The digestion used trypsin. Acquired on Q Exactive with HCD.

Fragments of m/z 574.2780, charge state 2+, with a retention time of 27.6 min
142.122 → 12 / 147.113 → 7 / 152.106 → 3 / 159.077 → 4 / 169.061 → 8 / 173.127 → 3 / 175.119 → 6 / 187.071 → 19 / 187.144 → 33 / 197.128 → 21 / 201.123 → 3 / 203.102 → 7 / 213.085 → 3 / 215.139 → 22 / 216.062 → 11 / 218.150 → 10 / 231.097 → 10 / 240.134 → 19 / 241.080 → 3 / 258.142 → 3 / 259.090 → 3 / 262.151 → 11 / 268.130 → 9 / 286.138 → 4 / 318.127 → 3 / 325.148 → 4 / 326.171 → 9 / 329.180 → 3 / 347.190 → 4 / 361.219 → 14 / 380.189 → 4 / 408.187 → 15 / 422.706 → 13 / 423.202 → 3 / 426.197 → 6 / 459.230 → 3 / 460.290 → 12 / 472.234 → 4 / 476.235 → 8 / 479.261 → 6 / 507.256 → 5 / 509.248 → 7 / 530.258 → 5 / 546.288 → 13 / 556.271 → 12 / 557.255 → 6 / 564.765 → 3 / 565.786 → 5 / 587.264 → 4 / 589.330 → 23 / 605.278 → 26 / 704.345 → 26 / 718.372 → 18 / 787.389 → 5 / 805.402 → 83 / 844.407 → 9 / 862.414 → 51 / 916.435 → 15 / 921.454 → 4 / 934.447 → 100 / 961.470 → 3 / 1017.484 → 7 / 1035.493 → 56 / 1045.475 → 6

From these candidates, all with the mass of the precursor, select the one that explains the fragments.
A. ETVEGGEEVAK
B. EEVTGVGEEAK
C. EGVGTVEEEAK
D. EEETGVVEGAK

C, i.e. EGVGTVEEEAK. Compare the matched b and y ions: 4 for A, 5 for B, 9 for C and 3 for D.

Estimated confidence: 99%
Peak labels: 862.414 (y8) | 704.345 (y6) | 605.278 (y5) | 187.071 (b2) | 422.706 (y8-H2O^2+) | 218.150 (y2) | 844.407 (y8-H2O) | 268.130 (b3-H2O) | 169.061 (b2-H2O) | 476.235 (y4) | 147.113 (y1) | 426.197 (b5-H2O) | 787.389 (y7-H2O) | 587.264 (y5-H2O) | 159.077 (a2) | 347.190 (y3) | 325.148 (b4-H2O) | 472.234 (y9-H2O^2+) | 286.138 (b3) | 201.123 (y2-NH3) | 258.142 (a3) | 329.180 (y3-H2O) | 423.202 (y8-NH3^2+)
Probable co-eluting peptide: ITESEEVVSR, 2+, precursor 574.79. Ions: 175.119 (y1) | 215.139 (b2) | 262.151 (y2) | 361.219 (y3) | 460.290 (y4) | 589.330 (y5) | 718.372 (y6) | 805.402 (y7) | 934.447 (y8) | 1035.493 (y9)